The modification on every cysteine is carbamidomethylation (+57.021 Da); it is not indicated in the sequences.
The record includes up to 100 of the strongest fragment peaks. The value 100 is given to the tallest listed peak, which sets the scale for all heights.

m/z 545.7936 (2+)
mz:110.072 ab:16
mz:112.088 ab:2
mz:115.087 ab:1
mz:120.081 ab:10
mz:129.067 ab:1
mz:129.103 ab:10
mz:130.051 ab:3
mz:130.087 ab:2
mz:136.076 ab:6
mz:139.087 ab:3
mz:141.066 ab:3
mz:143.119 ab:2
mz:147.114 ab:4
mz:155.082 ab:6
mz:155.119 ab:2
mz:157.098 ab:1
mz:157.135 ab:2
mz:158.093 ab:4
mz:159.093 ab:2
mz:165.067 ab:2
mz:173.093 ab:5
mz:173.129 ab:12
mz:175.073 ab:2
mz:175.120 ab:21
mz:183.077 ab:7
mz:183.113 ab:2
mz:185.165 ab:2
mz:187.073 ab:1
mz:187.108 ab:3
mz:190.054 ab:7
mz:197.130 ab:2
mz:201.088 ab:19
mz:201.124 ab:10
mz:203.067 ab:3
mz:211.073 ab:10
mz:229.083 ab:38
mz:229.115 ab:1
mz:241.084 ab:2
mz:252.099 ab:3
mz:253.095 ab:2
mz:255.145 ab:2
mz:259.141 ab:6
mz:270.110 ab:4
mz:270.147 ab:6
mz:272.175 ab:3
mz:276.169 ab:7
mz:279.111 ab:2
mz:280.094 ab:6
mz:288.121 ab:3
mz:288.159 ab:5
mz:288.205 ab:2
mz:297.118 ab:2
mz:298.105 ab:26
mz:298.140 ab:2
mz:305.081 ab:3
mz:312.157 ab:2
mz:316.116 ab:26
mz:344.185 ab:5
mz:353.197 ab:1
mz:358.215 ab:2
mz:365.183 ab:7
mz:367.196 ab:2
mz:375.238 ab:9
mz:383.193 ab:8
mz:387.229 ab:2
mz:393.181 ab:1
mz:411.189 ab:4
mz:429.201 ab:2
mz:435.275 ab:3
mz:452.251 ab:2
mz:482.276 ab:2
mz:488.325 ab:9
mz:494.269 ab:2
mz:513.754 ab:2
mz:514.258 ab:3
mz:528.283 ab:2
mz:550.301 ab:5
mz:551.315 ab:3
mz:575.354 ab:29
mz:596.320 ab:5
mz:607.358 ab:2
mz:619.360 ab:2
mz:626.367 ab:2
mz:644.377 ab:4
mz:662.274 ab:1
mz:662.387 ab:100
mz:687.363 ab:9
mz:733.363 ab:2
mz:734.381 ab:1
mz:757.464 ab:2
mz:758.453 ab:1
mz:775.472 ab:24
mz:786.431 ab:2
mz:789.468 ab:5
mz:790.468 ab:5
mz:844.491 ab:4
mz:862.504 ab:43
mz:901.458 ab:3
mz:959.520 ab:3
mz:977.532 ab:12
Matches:
* [Acetyl]-ADSLSSLVTR (confidence 80%)
* none of these (confidence 20%)
Neutral mass: 1089.573 Da
Peak labels: [(175.120, "y_1"), (276.169, "y_2"), (375.238, "y_3"), (488.325, "y_4"), (575.354, "y_5"), (662.387, "y_6"), (775.472, "y_7"), (862.504, "y_8"), (977.532, "y_9"), (229.083, "b_2"), (316.116, "b_3"), (429.201, "b_4"), (158.093, "y_1-NH3"), (259.141, "y_2-NH3"), (644.377, "y_6-H2O"), (757.464, "y_7-H2O"), (844.491, "y_8-H2O"), (959.520, "y_9-H2O"), (211.073, "b_2-H2O"), (298.105, "b_3-H2O"), (411.189, "b_4-H2O"), (201.088, "a_2"), (288.121, "a_3"), (173.129, "SL-CO internal"), (175.073, "SS internal"), (183.113, "SL-H2O internal"), (201.124, "SL internal"), (203.067, "DS internal"), (270.147, "SLS-H2O internal"), (288.159, "SLS internal"), (387.229, "SSLV internal"), (112.088, "imm(R-NH3)")]

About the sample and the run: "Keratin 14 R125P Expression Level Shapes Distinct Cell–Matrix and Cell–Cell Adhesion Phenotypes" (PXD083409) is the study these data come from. The sample was prepared from Homo sapiens. Recorded for this sample: material: integrin adhesion complexes from keratinocytes; time: 72 h culture; extract: DTBP-crosslinked integrin adhesion complex isolation, in-gel trypsin digestion. Proteins were digested with trypsin. Note that the instrument was Q Exactive HF.